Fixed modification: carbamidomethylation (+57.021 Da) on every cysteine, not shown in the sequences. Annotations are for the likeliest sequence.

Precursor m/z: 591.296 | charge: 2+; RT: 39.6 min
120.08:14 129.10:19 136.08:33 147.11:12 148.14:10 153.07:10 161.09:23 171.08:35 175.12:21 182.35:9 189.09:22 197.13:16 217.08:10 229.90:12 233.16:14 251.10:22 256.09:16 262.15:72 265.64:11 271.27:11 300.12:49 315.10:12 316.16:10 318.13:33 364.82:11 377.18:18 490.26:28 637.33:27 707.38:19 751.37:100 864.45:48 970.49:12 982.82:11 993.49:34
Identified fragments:
175.12  y1
262.15  y2
377.18  y3
490.26  y4
637.33  y5
751.37  y6
864.45  y7
993.49  y8
189.09  b2
318.13  b3
171.08  b2-H2O
300.12  b3-H2O
161.09  a2
217.08  int. SE
120.08  immonium F
Best hit: TSEINFLDSR
Estimated confidence: secure, 99%
Modifications: none
Elemental formula: C50H80N14O19
Theoretical neutral mass: 1180.5724 Da
Cleavages seen: 8 of 9
Organism: Caenorhabditis elegans

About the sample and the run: The sample analysed here came from Caenorhabditis elegans. Enzymatic digestion was performed using trypsin. Peptides were fragmented with HCD and the spectra were recorded on Orbitrap Exploris 480.